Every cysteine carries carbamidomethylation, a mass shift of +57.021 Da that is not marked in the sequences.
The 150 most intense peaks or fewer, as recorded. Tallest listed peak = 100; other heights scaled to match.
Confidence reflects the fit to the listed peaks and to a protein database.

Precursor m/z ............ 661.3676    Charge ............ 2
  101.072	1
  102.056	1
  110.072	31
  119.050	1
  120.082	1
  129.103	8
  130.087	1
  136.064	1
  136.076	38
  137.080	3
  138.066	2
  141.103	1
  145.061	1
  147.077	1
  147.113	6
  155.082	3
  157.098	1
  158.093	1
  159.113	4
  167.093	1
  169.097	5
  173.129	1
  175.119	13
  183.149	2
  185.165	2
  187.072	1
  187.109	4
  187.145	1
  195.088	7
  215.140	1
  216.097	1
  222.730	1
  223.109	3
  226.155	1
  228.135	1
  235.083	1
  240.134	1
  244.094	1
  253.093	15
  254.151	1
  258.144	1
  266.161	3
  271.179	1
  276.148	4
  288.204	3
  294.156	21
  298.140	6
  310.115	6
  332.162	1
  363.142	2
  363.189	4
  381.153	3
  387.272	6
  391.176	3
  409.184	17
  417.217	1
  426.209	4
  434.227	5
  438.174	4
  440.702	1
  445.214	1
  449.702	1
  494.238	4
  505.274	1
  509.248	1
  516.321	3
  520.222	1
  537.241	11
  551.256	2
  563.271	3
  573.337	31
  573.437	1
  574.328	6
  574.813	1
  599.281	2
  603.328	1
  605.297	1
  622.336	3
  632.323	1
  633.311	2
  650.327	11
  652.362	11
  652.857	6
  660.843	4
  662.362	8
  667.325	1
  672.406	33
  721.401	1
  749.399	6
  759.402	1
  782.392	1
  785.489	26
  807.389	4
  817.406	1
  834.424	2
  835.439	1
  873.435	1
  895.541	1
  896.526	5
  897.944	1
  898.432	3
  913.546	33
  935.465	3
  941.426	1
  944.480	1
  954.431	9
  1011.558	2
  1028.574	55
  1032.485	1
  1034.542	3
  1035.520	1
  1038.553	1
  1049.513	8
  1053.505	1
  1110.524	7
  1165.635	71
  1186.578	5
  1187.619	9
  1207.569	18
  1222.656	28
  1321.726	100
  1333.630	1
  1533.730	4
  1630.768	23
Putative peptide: VGHDQLVGEVIR
Confidence: very strong
Modified residues: none | Theoretical neutral mass: 1320.7150 Da | Precursor error: +4.3 ppm | Intensity explained: 69% | Bond coverage: 10 of 11 | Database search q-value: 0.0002 | From protein: V-type proton ATPase catalytic subunit A (SMACR_07533, A0A8S8ZUJ3) | Protein positions: 265-276 | Taxon: Sordaria macrospora | Order not shown by the fragments: G8-E9
What each peak is:
- 101.072: Imm-Q
- 102.056: Imm-E
- 110.072: Imm-H
- 129.103: a2
- 157.098: b2
- 158.093: y1-NH3
- 167.093: internal GH-CO
- 175.119: y1
- 187.072: internal GE
- 195.088: internal GH
- 216.097: internal DQ-CO
- 244.094: internal DQ
- 253.093: internal HD
- 266.161: a3
- 271.179: y2-NH3
- 276.148: b3-H2O
- 288.204: y2
- 294.156: b3
- 310.115: internal GHD
- 381.153: internal HDQ
- 387.272: y3
- 391.176: b4-H2O
- 409.184: b4
- 438.174: internal GHDQ
- 494.238: internal HDQL
- 509.248: a5
- 537.241: b5
- 573.337: y5
- 574.813: y10-NH3^2
- 622.336: a6
- 632.323: b6-H2O
- 650.327: b6
- 652.362: parent-H2O^2
- 672.406: y6
- 721.401: a7
- 749.399: b7
- 785.489: y7
- 895.541: y8-H2O
- 896.526: y8-NH3
- 913.546: y8
- 935.465: b9
- 1011.558: y9-NH3
- 1028.574: y9
- 1165.635: y10
- 1222.656: y11
- 1321.726: parent

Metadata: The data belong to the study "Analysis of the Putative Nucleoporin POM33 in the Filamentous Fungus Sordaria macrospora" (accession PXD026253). The sample material stems from Sordaria macrospora. The study asks which proteins interact with the putative nucleoporin POM33 in Sordaria macrospora, and whether it anchors the STRIPAK complex. TagRFP-T pulldowns from a POM33-TagRFP-T complemented deletion strain were compared with a free TagRFP-T control strain, with three biological replicates in two independent experiments, followed by label-free quantification. Recorded for this sample: material: mycelium; medium: biomalt maize medium (BMM), liquid; time: 3 days growth; extract: anti-TagRFP-T pulldown, in-gel tryptic digest. For digestion, trypsin was used. The experiment used Q Exactive HF as its mass spectrometer. The peak lists were processed by MaxQuant, which moves fragments of known charge to their 1+ m/z.